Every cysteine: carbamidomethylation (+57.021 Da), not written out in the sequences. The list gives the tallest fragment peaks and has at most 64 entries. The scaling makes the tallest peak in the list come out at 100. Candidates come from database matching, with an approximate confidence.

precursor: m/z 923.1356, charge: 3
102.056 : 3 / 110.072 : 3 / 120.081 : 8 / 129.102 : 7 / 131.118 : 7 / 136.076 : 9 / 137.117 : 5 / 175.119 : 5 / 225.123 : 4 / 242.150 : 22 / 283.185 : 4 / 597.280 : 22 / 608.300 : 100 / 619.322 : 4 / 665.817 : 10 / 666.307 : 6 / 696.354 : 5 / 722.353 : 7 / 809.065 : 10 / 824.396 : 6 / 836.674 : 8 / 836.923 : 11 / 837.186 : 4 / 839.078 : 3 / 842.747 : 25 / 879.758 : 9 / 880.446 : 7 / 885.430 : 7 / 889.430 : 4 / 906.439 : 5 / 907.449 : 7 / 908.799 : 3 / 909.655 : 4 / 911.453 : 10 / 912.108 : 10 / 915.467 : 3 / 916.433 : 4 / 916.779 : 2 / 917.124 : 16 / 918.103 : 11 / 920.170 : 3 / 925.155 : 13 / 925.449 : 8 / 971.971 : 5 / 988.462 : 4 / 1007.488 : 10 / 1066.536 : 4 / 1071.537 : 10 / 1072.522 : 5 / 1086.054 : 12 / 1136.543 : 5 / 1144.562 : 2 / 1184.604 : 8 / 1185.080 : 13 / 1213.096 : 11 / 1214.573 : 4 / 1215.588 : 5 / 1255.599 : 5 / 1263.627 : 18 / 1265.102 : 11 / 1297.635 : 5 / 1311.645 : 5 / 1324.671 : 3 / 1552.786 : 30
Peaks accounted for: 175.119 y1; 597.280 y4; 988.462 y7; 1144.562 y8; 1215.588 y9; 608.300 y9^2; 665.817 y10^2; 722.353 y11^2; 907.449 y14^2; 971.971 y15^2; 1007.488 y16^2; 1071.537 y17^2; 1213.096 y20^2; 809.065 y20^3; 1263.627 y21^2; 842.747 y21^3; 885.430 y22^3; 242.150 b2; 1324.671 b12; 1552.786 b14; 1086.054 b19^2; 225.123 b2-NH3; 917.124 precursor-H2O^3; 102.056 imm E; 136.076 imm Y
Best hit: LQTGPEKAELQELN[Deamidated]ARLYDYVCR
Conf.: very high, 99%
Competing matches: none close
Precursor mass error: +7.3 ppm
Intensity explained: 60%
Protein: Synemin (SYNM, O15061)
Position in protein: 6-28
Protein's organism: Homo sapiens
Precursor neutral mass: 2766.385 Da

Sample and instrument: Sample organism: Homo sapiens. Recorded for this sample: material: FFPE prostate tissue; extract: whole cell protein extract; method: super-SILAC spike-in, SAX fractionation, Q Exactive. Digestion was done with trypsin. Fragmented using HCD.